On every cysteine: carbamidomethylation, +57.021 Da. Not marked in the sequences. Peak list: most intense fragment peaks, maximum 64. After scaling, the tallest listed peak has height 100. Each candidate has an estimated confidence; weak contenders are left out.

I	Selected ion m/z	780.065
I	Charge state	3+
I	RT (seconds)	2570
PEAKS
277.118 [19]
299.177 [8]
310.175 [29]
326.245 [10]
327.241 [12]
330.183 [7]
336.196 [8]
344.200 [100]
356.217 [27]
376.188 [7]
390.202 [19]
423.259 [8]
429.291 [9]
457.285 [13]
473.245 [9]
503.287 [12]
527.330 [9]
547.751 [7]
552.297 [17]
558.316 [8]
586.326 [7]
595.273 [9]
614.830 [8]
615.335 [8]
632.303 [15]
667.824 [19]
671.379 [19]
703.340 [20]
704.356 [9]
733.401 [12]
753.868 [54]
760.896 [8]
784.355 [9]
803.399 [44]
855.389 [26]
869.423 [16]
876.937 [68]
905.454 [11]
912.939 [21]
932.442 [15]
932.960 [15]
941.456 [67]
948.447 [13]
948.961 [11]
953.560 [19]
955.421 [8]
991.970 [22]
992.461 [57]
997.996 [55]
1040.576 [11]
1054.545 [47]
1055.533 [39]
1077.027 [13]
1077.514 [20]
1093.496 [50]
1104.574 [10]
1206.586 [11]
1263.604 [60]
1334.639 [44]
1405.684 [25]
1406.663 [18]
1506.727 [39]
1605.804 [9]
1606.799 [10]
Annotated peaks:
ion	m/z
b3+	344.200
y16++	876.937
y17++	941.456
y11+	1263.604
y8+	992.461
y18++	997.996
y14++	753.868
y9+	1093.496
y19++	1054.545
y15++	803.399
y12+	1334.639
y14+	1506.727
y2+	310.175
int LLE	356.217
y7+	855.389
y13+	1405.684
y13++	703.340
int EF	277.118
int LEF	390.202
y12++	667.824
y4+	552.297
y17-H2O++	932.442
y11++	632.303
b4+	457.285
b6+	733.401
int LLEF	503.287
y10+	1206.586
y15+ isotope	1606.799
int VLL	326.245
y15+	1605.804
a4+	429.291
y10-NH3++	595.273
y3+	423.259
int EFV	376.188
b5+	586.326
Assignment: MVLLEFVTAAGITHGMDELYK, probability 99%
Elemental formula: C106H168N24O31S2 | Calculated mass: 2337.1749 Da | Matched intensity: 73% | Bonds covered: 16 of 20 | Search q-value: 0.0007 | From protein: Green fluorescent protein (GFP, P42212) | Location: 218-238 | Species: Aequorea victoria | Residues whose order the peaks leave open: M1-V2, G15-D17, Y20-K21

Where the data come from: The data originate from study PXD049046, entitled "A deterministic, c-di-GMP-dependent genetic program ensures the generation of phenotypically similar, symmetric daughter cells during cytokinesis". This one is from Myxococcus xanthus. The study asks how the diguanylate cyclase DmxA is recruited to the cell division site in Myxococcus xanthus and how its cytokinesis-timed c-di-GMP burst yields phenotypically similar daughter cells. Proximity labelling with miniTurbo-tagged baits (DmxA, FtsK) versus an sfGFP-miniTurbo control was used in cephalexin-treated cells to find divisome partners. Recorded for this sample: material: cells; treatment: biotin 100 µM and cephalexin 35 µg/ml; time: 4 h; medium: 1% CTT liquid medium; extract: streptavidin enrichment of biotinylated proteins, on-bead tryptic digest. Peptides were generated by digestion with trypsin. Fragment spectra were generated by HCD and measured on Orbitrap Exploris 480.